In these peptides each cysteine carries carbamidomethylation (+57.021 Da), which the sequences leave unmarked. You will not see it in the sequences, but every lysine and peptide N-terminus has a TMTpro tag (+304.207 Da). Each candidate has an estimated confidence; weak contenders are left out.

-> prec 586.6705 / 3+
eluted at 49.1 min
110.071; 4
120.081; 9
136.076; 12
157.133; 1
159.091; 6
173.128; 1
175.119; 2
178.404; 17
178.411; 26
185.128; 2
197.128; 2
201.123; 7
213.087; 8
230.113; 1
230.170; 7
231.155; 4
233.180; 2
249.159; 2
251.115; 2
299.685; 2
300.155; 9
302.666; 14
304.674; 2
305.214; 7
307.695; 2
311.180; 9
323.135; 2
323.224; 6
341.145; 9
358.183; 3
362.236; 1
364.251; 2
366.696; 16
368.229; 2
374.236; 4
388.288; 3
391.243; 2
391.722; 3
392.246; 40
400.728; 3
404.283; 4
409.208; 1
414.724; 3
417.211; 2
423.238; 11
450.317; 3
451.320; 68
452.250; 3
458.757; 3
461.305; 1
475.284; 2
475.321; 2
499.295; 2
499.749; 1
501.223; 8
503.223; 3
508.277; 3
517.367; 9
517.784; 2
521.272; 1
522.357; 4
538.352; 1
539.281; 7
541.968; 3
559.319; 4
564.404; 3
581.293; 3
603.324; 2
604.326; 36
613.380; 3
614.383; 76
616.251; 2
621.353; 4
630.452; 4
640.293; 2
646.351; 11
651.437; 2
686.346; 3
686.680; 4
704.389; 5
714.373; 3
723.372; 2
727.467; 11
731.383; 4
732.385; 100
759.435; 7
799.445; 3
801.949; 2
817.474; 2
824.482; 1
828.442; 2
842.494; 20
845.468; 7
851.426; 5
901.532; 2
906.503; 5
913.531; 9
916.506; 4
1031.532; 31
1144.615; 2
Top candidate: SPDQLADLYK [confident]
Modifications: only the fixed ones | Calculated monoisotopic mass: 1756.9856 Da | Bonds covered: 8 of 9 | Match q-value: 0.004 | Source protein: Alpha-enolase (ENO1, P06733) | Species: Homo sapiens | Peptide ends: one end was not made by the enzyme | Stretches of unproven order: P2-D3
Peak annotations: b(4) 732.385 | y(2) 614.383 | y(1) 451.320 | b(1) 392.246 | b(3) 604.326 | b(7) 1031.532 | y(4) 842.494 | immonium Y 136.076 | y(3) 727.467 | y(5) 913.531 | internal PDQ 341.145 | internal LAD 300.155 | internal PD 213.087 | b(5) 845.468 | intact tag 305.214 | a(4) 704.389 | b(6) 916.506 | b(4)-H2O 714.373 | a(5) 817.474 | y(2)++ 307.695 | b(8) 1144.615 | internal PDQLAD 640.293 | internal LA 185.128 | b(5)-NH3 828.442 | a(1) 364.251 | a(2) 461.305 | internal LA-CO 157.133 | y(4)-H2O 824.482

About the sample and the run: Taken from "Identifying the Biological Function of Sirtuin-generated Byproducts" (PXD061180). Origin (species): Homo sapiens. Conditions of this sample: strain: HCT116; material: cell lysate; extract: soluble fraction after 48-58 °C heat gradient; multiplexed treatments: water control, O-acetyl-ADP-ribose, ADP-ribose, nicotinamide, NAD, AMP (1 mM each). The proteins had been digested by trypsin. Setup: Orbitrap Fusion Lumos, HCD.